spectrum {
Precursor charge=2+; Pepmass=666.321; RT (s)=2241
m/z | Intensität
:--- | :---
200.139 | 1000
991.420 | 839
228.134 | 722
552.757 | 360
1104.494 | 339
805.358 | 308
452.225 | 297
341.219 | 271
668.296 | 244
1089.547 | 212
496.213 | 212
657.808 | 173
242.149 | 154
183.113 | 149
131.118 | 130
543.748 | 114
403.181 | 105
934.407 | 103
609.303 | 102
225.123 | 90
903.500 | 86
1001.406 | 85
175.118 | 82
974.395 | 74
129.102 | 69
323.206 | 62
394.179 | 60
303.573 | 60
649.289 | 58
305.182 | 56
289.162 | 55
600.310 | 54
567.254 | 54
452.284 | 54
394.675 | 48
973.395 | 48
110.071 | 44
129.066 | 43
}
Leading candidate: NLIGEHTDYNR (99%)
Modified residues: none
Molecular formula: C56H86N18O20
Calculated monoisotopic mass: 1330.6266 Da
Share of listed intensity explained: 81%
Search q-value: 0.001
From protein: Galactokinase (GALK1, A6H768)
Residues: 39-49
Organism: Bos taurus
Neutral mass: 1330.627 Da
Identified fragments: 200.139 -> a2, 991.420 -> y8, 228.134 -> b2, 552.757 -> y9²⁺, 1104.494 -> y9, 805.358 -> y6, 452.225 -> y3, 341.219 -> b3, 668.296 -> y5, 496.213 -> y8²⁺, 657.808 -> p-NH3²⁺, 543.748 -> y9-H2O²⁺, 403.181 -> y6²⁺, 934.407 -> y7, 609.303 -> y10²⁺, 175.118 -> y1, 974.395 -> y8-NH3, 323.206 -> b3-H2O, 394.179 -> y6-H2O²⁺, 289.162 -> y2, 567.254 -> y4, 394.675 -> y6-NH3²⁺, 973.395 -> y8-H2O, 110.071 -> H immonium

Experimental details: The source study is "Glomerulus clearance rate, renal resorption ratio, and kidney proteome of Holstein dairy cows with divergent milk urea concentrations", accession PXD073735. The sample was prepared from Bos taurus. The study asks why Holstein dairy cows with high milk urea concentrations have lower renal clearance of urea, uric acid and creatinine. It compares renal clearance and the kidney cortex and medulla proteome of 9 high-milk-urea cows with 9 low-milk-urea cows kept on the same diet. Experimental condition: strain: German Holstein; material: kidney cortex and medulla; medium: total mixed ration, 15% crude protein. The proteins were cleaved with trypsin. Instrument of acquisition: Q Exactive HF.